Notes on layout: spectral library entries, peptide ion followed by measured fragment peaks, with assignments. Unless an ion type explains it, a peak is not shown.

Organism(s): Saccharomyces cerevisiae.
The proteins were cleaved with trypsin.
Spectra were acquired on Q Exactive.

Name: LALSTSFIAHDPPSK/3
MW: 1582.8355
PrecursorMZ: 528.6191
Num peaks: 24
110.07 5 immonium H
120.08 21 immonium F
129.10 13 y1-H2O
130.09 6 y1-NH3
147.11 8 y1
157.13 47 a2
185.13 41 b2
234.14 2 y2
298.21 7 b3
324.13 4 int. AHD
331.20 9 y3
348.19 2 int. SFI
410.24 7 y4-H2O
428.25 100 y4
437.22 2 int. IAHD
543.28 2 y5
600.30 2 y11^2
643.82 2 y12^2
680.34 7 y6
751.37 17 y7
864.46 10 y8
1011.52 5 y9
1098.56 8 y10
1199.60 2 y11
Posterior probability: 99%

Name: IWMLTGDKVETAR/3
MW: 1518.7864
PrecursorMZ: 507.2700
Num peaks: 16
159.09 39 immonium W
175.12 44 y1
246.16 18 y2
272.18 67 a2
300.17 50 b2
476.25 50 y4
488.76 49 y9^2
545.30 19 y10^2
575.31 51 y5
601.82 13 y11-H2O^2
610.82 74 y11^2
703.41 20 y6
875.46 60 y8
927.47 64 b8-H2O
976.50 100 y9
1089.58 44 y10
Posterior probability: 99%

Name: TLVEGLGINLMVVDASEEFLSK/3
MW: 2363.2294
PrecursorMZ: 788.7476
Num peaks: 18
187.14 86 a2
215.14 64 b2
228.13 12 int. GLG
234.14 36 y2
314.21 12 b3
347.23 19 y3
494.29 40 y4
623.34 10 y5
670.38 12 b7
839.41 33 y7
893.43 17 y8-NH3
897.50 58 b9
910.45 46 y8
1010.58 47 b10
1025.47 100 y9
1124.54 78 y10
1141.63 15 b11
1223.60 43 y11
Posterior probability: 99%

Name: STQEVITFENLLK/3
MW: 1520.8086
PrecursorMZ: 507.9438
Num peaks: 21
120.08 100 immonium F
129.10 17 y1-H2O
130.09 6 y1-NH3
147.11 15 y1
161.09 4 a2
187.14 13 y3^2
189.09 7 b2
299.13 5 b3-H2O
317.15 5 b3
357.17 8 int. QEV
362.21 8 int. ITF
391.16 5 int. FEN
446.19 22 b4
487.32 6 y4
492.20 6 int. TFEN
517.26 4 a5
527.24 5 b5-H2O
545.25 5 b5
616.36 18 y5
763.43 19 y6
864.48 17 y7
Posterior probability: 99%

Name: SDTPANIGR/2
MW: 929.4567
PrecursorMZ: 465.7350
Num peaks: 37
70.07 37 immonium P
74.06 41 immonium T
86.10 37 immonium L/I
87.06 2 immonium N
112.09 3 immonium R-NH3
141.10 7 int. PA-CO
143.12 2 int. IG-CO
158.09 3 y1-NH3
169.10 9 int. PA
171.11 4 int. IG
175.07 14 a2
175.12 18 y1
181.10 5 int. TP-H2O
186.09 2 int. AN
199.11 4 int. TP
203.07 43 b2
217.08 5 int. DT
232.14 10 y2
252.13 6 int. TPA-H2O
270.14 2 int. TPA
276.12 2 a3
283.14 7 int. PAN
286.10 3 b3-H2O
304.11 9 b3
305.67 2 y6-NH3^2
314.18 50 y6^2
345.22 9 y3
355.70 14 y7-H2O^2
364.71 8 y7^2
396.22 2 int. PANI
413.21 4 y8-H2O^2
442.24 3 y4-NH3
459.27 27 y4
530.30 37 y5
610.33 3 y6-NH3
627.35 100 y6
728.40 10 y7
Posterior probability: 99%